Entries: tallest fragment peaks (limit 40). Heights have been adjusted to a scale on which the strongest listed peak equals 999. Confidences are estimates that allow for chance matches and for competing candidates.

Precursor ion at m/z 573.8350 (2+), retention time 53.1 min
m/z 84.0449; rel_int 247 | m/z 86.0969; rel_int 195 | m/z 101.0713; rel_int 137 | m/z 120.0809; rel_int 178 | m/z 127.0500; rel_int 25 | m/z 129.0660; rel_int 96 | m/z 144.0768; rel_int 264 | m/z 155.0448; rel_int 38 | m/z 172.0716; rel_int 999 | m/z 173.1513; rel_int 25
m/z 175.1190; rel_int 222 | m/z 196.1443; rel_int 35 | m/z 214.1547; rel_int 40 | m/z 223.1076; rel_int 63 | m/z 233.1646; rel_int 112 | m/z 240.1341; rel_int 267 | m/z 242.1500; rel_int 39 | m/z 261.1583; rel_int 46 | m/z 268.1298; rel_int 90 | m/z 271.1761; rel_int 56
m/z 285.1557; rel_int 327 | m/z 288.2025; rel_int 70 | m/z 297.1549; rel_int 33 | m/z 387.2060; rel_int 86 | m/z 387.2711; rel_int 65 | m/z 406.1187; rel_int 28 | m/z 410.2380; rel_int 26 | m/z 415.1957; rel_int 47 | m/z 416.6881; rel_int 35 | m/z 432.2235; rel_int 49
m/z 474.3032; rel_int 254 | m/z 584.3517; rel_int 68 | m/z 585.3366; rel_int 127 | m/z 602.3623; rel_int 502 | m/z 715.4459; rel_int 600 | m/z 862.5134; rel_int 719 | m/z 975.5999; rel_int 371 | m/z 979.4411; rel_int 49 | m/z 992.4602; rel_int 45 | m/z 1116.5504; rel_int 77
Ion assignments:
ion	m/z
y1 +R	175.1190
y2 +I	288.2025
y3 +V	387.2711
y4 +S	474.3032
y5 +Q	602.3623
y6 +I	715.4459
y7 +F	862.5134
y8 +I	975.5999
b1 +(+43.01)-Q	172.0716
b2 +I	285.1557
b3 +F	432.2235
y2-NH3	271.1761
y5-H2O	584.3517
y5-NH3	585.3366
b2-NH3	268.1298
b3-NH3	415.1957
a1	144.0768
int IQ-CO	214.1547
int IF-CO	233.1646
int IQ	242.1500
int IF	261.1583
Imm-Q-NH3	84.0449
Imm-L/I	86.0969
Imm-Q	101.0713
Imm-F	120.0809
Best candidate: (+43.01)-QIFIQSVIR - highly likely
Modifications: carbamylation on the N-terminus
Molecular formula: C52H87N15O14
Precursor error: -0.2 ppm
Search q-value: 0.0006
Source protein: Chitinase-like protein 3 (Chil3, O35744)
Residues: 117-125
Precursor neutral mass: 1145.655 Da
Order not fixed by the main ion series: none

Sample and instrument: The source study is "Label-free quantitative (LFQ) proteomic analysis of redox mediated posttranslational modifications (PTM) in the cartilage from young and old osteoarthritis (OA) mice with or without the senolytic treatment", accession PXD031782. The biological material was derived from Mus musculus. Experimental condition: strain: C57BL/6; material: knee joint cartilage; health: osteoarthritis (anterior cruciate ligament transection). Protein digestion was performed with trypsin. The instrument was Q Exactive HF.